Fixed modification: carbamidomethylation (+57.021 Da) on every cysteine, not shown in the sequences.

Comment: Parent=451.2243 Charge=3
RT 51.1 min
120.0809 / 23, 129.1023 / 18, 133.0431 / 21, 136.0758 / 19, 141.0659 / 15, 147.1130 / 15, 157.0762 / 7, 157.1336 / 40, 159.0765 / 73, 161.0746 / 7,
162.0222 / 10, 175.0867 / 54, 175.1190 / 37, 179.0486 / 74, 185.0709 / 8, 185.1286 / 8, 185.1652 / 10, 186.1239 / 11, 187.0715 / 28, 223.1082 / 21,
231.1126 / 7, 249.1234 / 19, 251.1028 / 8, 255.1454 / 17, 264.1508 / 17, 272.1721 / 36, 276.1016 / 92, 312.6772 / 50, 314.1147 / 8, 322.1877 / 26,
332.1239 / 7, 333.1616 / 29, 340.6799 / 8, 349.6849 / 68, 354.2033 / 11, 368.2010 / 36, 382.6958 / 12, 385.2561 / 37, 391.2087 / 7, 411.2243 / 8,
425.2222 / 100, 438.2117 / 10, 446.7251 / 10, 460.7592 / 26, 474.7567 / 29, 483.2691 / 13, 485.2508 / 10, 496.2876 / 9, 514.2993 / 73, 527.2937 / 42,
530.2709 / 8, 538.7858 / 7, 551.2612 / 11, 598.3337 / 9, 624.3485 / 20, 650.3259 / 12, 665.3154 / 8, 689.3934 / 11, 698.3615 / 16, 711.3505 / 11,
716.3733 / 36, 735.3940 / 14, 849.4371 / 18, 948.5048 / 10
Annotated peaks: 179.0486 is y1; 276.1016 is y2; 185.1286 is b2; 322.1877 is b3; 485.2508 is b4; 598.3337 is b5; 735.3940 is b6; 368.2010 is b6 2+; 849.4371 is b7; 425.2222 is b7 2+; 948.5048 is b8; 474.7567 is b8 2+; 538.7858 is b9 2+; 530.2709 is b9-NH3 2+; 157.1336 is a2; 133.0431 is imm C(cam); 136.0758 is imm Y
First choice: AIHYLHNVQPC (confident, 99%)
Modifications: only the fixed ones | Bonds covered: 9 of 10 | Protein match: Interleukin-1 receptor-associated kinase 3 (IRAK3, Q9Y616) | Location: 277-287 | Species: Homo sapiens | Measured neutral mass: 1350.651 Da | Termini: one end was not made by the enzyme

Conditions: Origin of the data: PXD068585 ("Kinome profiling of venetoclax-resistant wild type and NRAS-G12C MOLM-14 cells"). The analysed material came from Homo sapiens. Experimental condition: strain: MOLM-14; material: cells; genotype: NRAS G12C; extract: multiplexed kinase inhibitor bead enrichment. Proteins were cut into peptides with trypsin. MS/MS on Q Exactive HF, fragmentation by HCD.